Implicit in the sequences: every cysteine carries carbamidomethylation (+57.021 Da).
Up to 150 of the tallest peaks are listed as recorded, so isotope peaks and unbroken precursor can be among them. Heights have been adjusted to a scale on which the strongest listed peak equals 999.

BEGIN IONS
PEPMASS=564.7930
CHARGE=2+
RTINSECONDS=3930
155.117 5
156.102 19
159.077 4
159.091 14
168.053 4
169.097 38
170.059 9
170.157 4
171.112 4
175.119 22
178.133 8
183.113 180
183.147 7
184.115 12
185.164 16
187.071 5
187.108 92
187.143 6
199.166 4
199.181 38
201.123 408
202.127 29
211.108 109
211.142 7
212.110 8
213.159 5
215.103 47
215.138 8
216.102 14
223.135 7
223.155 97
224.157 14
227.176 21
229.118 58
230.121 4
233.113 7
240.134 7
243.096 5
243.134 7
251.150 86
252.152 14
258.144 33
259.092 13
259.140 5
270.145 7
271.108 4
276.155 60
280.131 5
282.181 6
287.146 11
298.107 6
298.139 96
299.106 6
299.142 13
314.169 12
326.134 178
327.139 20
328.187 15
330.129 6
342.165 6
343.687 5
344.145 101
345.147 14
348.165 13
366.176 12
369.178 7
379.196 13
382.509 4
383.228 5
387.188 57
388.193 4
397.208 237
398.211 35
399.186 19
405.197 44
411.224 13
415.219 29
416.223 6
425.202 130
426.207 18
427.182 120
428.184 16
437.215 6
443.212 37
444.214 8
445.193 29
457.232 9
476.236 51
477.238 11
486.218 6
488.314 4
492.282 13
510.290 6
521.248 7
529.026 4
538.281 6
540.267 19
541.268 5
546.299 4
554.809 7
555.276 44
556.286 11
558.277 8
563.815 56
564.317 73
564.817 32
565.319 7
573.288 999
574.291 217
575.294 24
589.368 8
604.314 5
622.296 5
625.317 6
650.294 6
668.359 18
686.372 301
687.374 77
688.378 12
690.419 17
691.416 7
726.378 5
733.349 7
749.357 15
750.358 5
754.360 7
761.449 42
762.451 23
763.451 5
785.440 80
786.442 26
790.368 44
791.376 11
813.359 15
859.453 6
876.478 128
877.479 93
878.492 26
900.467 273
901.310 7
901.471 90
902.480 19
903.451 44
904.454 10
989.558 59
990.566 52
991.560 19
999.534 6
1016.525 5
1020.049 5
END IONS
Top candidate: EVDVIPAEEK
Estimated probability: 99%
Mods: none
Chemical formula: C49H81N11O19
Monoisotopic mass: 1127.5710 Da
Precursor error: +0.4 ppm
Share of listed intensity explained: 67%
From protein: DNA-directed RNA polymerase subunit beta' (rpoC, O67763)
Organism: Aquifex aeolicus
Precursor neutral mass: 1127.571 Da
Order not fixed by the main ion series: E9-K10
Fragment matches:
int PA: 169.097
int IP-CO: 183.147
int VI-CO: 185.164
int VD-CO: 187.108
a2: 201.123
a2 isotope: 202.127
b2-H2O: 211.108
int IP: 211.142
b2-H2O isotope: 212.110
int VI: 213.159
int VD: 215.103
b2: 229.118
b2 isotope: 230.121
y2-H2O: 258.144
int EE: 259.092
y2: 276.155
int PAE-H2O: 280.131
int IPA: 282.181
y5++: 287.146
int PAE: 298.139
int PAE isotope: 299.142
int VDV: 314.169
b3-H2O: 326.134
b3-H2O isotope: 327.139
int DVI: 328.187
int AEE: 330.129
y6++: 343.687
b3: 344.145
b3 isotope: 345.147
y3-H2O: 387.188
y3-H2O isotope: 388.193
y3: 405.197
int IPAE: 411.224
a4: 415.219
a4 isotope: 416.223
b4-H2O: 425.202
b4-H2O isotope: 426.207
int PAEE: 427.182
int PAEE isotope: 428.184
b4: 443.212
b4 isotope: 444.214
y4: 476.236
y4 isotope: 477.238
y5-H2O: 555.276
y5: 573.288
y5 isotope: 574.291
y5 2nd isotope: 575.294
y6-H2O: 668.359
y6: 686.372
y6 isotope: 687.374
y6 2nd isotope: 688.378
y7: 785.440
y7 isotope: 786.442
y8: 900.467
y8 isotope: 901.471
y8 2nd isotope: 902.480
y9: 999.534

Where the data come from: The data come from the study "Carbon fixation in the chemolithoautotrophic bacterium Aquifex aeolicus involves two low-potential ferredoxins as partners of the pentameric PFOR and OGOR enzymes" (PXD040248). Sample organism: Aquifex aeolicus. Sample details: strain: VF5; material: cells; medium: SME mineral medium with thiosulfate under H2/CO2; time: late exponential phase; extract: total protein extract (5% SDS), S-Trap digestion. The proteins underwent trypsin digestion. Which instrument and fragmentation? Q Exactive and HCD.